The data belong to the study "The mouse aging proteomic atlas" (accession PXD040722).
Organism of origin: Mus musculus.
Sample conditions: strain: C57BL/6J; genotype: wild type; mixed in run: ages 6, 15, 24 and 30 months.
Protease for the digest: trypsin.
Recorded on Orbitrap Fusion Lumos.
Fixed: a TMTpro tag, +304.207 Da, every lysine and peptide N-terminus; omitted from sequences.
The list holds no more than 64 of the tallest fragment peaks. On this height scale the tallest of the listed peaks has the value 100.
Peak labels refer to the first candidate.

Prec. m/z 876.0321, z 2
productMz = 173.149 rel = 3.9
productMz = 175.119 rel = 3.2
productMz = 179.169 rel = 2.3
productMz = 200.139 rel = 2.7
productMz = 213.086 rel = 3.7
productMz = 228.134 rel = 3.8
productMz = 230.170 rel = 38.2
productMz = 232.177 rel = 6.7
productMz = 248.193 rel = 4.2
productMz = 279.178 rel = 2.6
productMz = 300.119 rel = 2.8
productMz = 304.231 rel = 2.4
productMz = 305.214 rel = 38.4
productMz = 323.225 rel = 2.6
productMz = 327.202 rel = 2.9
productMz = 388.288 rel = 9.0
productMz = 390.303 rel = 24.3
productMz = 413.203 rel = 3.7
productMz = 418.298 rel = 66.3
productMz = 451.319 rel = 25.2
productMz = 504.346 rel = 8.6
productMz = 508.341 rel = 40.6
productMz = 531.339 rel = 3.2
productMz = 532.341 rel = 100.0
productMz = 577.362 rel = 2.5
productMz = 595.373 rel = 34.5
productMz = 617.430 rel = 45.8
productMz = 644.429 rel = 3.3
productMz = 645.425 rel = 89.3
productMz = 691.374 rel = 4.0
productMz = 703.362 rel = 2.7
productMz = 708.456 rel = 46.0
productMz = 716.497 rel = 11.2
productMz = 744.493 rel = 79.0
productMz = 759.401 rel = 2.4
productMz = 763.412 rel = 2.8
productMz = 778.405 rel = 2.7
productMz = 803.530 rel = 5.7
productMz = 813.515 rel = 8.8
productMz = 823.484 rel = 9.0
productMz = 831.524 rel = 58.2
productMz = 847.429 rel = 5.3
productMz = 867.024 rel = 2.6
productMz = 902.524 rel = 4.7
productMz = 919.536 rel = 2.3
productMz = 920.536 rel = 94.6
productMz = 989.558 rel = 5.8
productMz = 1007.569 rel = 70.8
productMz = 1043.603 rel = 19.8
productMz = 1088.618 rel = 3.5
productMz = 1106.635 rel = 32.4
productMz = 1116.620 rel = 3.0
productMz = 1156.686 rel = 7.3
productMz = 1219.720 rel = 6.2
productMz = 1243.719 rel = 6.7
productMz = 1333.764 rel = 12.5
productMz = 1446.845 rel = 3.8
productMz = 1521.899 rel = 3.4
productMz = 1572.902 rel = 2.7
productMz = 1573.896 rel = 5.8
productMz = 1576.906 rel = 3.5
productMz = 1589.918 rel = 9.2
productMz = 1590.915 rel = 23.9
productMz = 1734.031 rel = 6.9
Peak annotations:
200.14,internal NI-CO
213.09,internal PD
228.13,internal NI
300.12,internal SPD
305.21,intact tag
327.20,internal NIV
390.30,a1
413.20,internal SPDL
418.30,b1
451.32,y1
504.35,a2
508.34,y2
532.34,b2
577.36,y3-H2O
595.37,y3
617.43,a3
645.43,b3
708.46,y4
716.50,a4
744.49,b4
803.53,a5
813.52,b5-H2O
823.48,y5
831.52,b5
867.02,parent-H2O(2+)
902.52,y6-H2O
920.54,y6
989.56,y7-H2O
1007.57,y7
1043.60,b7
1088.62,y8-H2O
1106.64,y8
1156.69,b8
1219.72,y9
1243.72,b9
1333.76,y10
Candidate: LNIVSPDLSGK, 99%
Modifications: only the fixed ones | Molecular formula: C66[13C]14H137N15[15N]4O23 | Share of listed intensity explained: 86% | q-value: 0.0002 | Source protein: Endoglin (Eng, Q63961) | Location: 570-580 | Taxon: Mus musculus | Precursor neutral mass: 1750.050 Da